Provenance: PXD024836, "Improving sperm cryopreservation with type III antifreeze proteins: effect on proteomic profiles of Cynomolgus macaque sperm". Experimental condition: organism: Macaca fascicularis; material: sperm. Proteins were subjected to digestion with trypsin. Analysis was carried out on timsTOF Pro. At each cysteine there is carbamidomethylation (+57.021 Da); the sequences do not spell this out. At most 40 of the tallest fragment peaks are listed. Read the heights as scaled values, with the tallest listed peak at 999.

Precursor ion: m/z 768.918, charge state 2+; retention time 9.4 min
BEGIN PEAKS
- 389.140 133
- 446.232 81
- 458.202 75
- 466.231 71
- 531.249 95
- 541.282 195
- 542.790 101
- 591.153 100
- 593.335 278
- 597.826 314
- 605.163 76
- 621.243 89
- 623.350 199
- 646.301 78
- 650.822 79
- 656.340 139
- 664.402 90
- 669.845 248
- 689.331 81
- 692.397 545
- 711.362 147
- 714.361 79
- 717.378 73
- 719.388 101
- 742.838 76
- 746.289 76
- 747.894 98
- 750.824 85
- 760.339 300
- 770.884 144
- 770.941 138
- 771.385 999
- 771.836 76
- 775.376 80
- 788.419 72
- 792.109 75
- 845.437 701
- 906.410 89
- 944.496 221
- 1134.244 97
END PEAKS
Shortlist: {"VKDLHVGATVAPSSR": 0.99}
Explained intensity: 54%
Annotation:
446.232 → y(4)
541.282 → y(11) 2+
593.335 → b(5)
597.826 → y(12) 2+
664.402 → a(6)
692.397 → b(6)
717.378 → y(7)
719.388 → y(14) 2+
771.385 → y(8)-NH3
788.419 → y(8)
845.437 → y(9)
944.496 → y(10)